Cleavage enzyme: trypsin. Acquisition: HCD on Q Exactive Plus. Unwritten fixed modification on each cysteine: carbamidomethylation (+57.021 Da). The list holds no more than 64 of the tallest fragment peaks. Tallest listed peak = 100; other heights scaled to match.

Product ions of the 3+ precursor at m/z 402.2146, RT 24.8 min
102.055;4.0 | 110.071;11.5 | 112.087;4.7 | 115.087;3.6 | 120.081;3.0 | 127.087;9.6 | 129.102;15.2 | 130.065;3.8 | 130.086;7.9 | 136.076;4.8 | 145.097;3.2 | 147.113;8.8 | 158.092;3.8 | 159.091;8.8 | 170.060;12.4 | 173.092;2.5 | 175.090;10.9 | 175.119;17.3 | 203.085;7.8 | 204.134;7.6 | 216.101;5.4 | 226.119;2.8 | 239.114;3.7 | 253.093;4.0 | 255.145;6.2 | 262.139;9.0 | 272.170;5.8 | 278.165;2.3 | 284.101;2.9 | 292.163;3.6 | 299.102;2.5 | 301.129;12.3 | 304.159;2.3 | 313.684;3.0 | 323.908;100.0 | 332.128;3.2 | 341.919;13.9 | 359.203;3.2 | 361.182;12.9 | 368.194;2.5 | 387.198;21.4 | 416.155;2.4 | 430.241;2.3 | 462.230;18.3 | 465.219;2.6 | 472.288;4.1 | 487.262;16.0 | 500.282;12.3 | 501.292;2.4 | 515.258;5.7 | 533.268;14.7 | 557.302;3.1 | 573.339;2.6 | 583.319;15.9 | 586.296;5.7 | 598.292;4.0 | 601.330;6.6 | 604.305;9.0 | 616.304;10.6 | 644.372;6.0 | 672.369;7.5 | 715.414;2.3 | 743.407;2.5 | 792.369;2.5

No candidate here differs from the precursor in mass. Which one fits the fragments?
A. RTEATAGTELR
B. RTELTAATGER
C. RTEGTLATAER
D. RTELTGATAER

Option B. Matched fragment ions of the b and y series: 2 for A, 11 for B, 3 for C and 6 for D.

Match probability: 99%
Annotated peaks:
m/z 387.198: b_3
m/z 462.230: y_4
m/z 175.119: y_1
m/z 583.319: b_5-H2O
m/z 533.268: y_5
m/z 361.182: y_3
m/z 500.282: b_4
m/z 604.305: y_6
m/z 672.369: b_6
m/z 601.330: b_5
m/z 644.372: a_6
m/z 515.258: y_5-H2O
m/z 586.296: y_6-H2O
m/z 112.087: imm(R-NH3)
m/z 472.288: a_4
m/z 102.055: imm(E)
m/z 158.092: y_1-NH3
m/z 292.163: b_5-H2O++
m/z 359.203: a_3
m/z 573.339: a_5
m/z 743.407: b_7
m/z 304.159: y_2
m/z 715.414: a_7